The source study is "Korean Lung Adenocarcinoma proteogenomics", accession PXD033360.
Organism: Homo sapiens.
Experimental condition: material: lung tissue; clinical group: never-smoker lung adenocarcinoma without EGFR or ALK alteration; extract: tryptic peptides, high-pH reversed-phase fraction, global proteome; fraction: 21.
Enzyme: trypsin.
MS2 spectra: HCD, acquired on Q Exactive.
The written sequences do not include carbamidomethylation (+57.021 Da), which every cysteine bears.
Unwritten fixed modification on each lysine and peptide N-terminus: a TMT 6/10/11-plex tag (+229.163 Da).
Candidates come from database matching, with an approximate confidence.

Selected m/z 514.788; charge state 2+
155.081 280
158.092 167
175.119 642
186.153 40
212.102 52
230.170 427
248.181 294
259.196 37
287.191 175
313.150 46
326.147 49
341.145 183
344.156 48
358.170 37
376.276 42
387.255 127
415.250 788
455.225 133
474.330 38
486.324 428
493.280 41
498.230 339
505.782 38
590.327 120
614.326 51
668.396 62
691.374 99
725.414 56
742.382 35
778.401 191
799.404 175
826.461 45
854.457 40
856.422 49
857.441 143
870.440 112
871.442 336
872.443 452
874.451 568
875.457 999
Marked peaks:
- 158.09: y1-NH3
- 175.12: y1
- 212.10: int PGG
- 230.17: cleaved tag
- 259.20: a1
- 287.19: b1
- 341.15: int PGGE
- 344.16: y3-NH3
- 387.26: a2
- 415.25: b2
- 486.32: a3
- 498.23: y5-NH3
- 505.78: parent-H2O(2+)
- 614.33: y6
- 668.40: b5
- 725.41: b6
- 742.38: y7
- 826.46: a7
- 854.46: b7
Hits:
1. GQVPGGER (confidence 98%)
PTMs: only the fixed ones
Formula: C40[13C]4H74N13[15N]O14
Calculated monoisotopic mass: 1027.5613 Da
Intensity explained: 47%
Bonds covered: 5 of 7
From protein: Mapk-regulated corepressor-interacting protein 1 (MCRIP1, C9JLW8)
Position in protein: 53-60
Organism: Homo sapiens
Residues whose order the peaks leave open: V3-G5